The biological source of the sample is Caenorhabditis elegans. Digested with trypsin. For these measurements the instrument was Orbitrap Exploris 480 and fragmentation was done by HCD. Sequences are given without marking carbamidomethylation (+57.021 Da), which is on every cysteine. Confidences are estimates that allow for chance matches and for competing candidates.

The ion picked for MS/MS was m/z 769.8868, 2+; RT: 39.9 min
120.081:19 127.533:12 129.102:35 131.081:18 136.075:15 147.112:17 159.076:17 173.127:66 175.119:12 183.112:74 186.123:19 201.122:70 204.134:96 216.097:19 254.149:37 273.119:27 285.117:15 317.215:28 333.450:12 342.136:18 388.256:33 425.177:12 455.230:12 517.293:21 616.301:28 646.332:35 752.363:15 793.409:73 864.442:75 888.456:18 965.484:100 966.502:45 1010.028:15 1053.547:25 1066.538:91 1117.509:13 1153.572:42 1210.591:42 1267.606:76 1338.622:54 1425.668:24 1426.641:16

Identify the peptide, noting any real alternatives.
LSAGGSTTAFEEAIGK
P(correct): 99%
Next best: none close

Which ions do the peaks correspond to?
965.484,y9
204.134,y2
1066.538,y10
1267.606,y13
864.442,y8
183.112,b2-H2O
793.409,y7
201.122,b2
173.127,a2
1210.591,y12
1153.572,y11
254.149,b3-H2O
129.102,y1-H2O
646.332,y6
388.256,y4
317.215,y3
273.119,internal SAGG
1425.668,y15
517.293,y5
120.081,imm F
216.097,internal SAG
186.123,y2-H2O
131.081,internal SA-CO
147.112,y1
159.076,internal SA
455.230,b6-H2O

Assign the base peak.
That's y9 at m/z 965.484, in other words the last 9 residues (TAFEEAIGK), charge 1+.

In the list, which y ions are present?
y1, y2, y3, y4, y5, y6, y7, y8, y9, y10, y11, y12, y13 and y15.

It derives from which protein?
Aspartyl aminopeptidase (dnpp-1, Q19087), residues 321 to 336.

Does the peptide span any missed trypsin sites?
None were missed.